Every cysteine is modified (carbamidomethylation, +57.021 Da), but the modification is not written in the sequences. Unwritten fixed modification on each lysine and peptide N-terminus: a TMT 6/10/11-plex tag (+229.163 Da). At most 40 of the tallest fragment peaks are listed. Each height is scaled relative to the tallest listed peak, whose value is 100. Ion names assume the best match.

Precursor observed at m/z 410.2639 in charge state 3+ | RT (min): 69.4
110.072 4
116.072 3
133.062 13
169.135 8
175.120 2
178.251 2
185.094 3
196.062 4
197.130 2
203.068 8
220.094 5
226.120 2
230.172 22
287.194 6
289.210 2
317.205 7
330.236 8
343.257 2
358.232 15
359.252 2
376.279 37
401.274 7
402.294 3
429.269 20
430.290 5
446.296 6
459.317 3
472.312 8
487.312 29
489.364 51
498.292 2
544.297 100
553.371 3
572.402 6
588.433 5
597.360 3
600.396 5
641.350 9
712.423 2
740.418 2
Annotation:
  376.279 y1 +K
  489.364 y2 +I
  588.433 y3 +V
  287.194 b1 +G
  358.232 b2 +A
  429.269 b3 +A
  544.297 b4 +D
  641.350 b5 +P
  740.418 b6 +V
  359.252 y1-NH3
  330.236 a2
  401.274 a3
  712.423 a6
  169.135 internal-PV-CO
  197.130 internal-PV
  230.172 intact tag
Interpretation: GAADPVIK 99%
PTMs: only the fixed ones
Chemical formula: C50[13C]8H99N11[15N]2O15
Precursor error: +8.6 ppm
Cleavages seen: 7 of 7
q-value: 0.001
Source protein: Peptide-binding protein (Dhaf_0254, B8G0Q3)
Location: 4-11
Neutral mass: 1227.770 Da
Stretches of unproven order: none

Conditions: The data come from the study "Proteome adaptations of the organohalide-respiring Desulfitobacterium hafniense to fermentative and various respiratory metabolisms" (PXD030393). Organism: Desulfitobacterium hafniense DCB-2. Conditions of this sample: strain: DCB-2; material: cells; extract: OFF-Gel peptide fraction; fraction: 04. Cleavage enzyme: trypsin. The instrument in this experiment was Orbitrap Fusion Lumos; ions were fragmented by HCD.